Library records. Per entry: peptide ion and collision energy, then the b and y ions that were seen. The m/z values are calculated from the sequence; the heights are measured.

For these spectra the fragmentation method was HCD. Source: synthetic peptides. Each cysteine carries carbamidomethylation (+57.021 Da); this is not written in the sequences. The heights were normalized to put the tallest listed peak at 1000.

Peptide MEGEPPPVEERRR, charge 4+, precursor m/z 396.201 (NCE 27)
(175.119;110) <y1>
(244.164;50) <y3²⁺>
(261.090;80) <b2>
(308.686;60) <y4²⁺>
(314.514;20) <y7³⁺>
(318.112;50) <b3>
(346.865;90) <y8³⁺>
(373.207;40) <y5²⁺>
(379.216;230) <y9³⁺>
(422.741;90) <y6²⁺>
(447.154;130) <b4>
(471.267;1000) <y7²⁺>
(487.321;20) <y3>
(519.794;380) <y8²⁺>
(544.207;60) <b5>
(568.320;220) <y9²⁺>

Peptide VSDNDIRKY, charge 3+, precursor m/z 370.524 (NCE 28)
(182.081;60) <y1>
(187.108;30) <b2>
(290.184;120) <y4²⁺>
(310.176;30) <y2>
(347.698;20) <y5²⁺>
(404.719;300) <y6²⁺>
(462.233;240) <y7²⁺>
(466.277;90) <y3>
(505.749;1000) <y8²⁺>
(579.361;160) <y4>
(694.388;100) <y5>
(808.431;110) <y6>
(923.458;10) <y7>

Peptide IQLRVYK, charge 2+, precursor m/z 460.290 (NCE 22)
(147.113;330) <y1>
(242.150;410) <b2>
(305.705;20) <b5²⁺>
(310.176;120) <y2>
(387.237;40) <b6²⁺>
(403.748;400) <y6²⁺>
(409.245;30) <y3>
(511.335;70) <b4>
(565.346;100) <y4>
(610.404;190) <b5>
(678.430;1000) <y5>
(773.467;620) <b6>
(806.488;400) <y6>

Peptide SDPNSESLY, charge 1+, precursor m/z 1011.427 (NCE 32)
(182.081;140) <y1>
(295.165;279) <y2>
(300.119;279) <b3>
(414.162;372) <b4>
(501.194;651) <b5>
(630.237;860) <b6>
(717.269;837) <b7>
(809.368;1000) <y7>
(830.353;488) <b8>

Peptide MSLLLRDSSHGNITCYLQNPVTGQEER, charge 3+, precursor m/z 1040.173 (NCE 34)
(175.119;190) <y1>
(219.080;40) <b2>
(304.162;170) <y2>
(332.164;80) <b3>
(433.204;60) <y3>
(445.248;50) <b4>
(458.230;30) <y8²⁺>
(561.263;30) <y4>
(570.795;130) <b10²⁺>
(599.306;230) <b11²⁺>
(618.284;250) <y5>
(656.327;910) <b12²⁺>
(712.869;250) <b13²⁺>
(714.433;50) <b6>
(719.332;310) <y6>
(763.393;110) <b14²⁺>
(818.400;100) <y7>
(843.409;180) <b15²⁺>
(915.453;1000) <y8>
(924.940;150) <b16²⁺>
(981.482;80) <b17²⁺>
(989.968;20) <y17²⁺>
(1003.524;200) <b9>
(1029.496;510) <y9>
(1045.511;50) <b18²⁺>
(1102.533;30) <b19²⁺>
(1140.583;320) <b10>
(1157.555;320) <y10>
(1197.604;60) <b11>
(1270.639;230) <y11>
(1311.647;90) <b12>
(1424.731;50) <b13>
(1433.702;110) <y12>
(1525.779;20) <b14>
(1593.733;100) <y13>
(1694.780;70) <y14>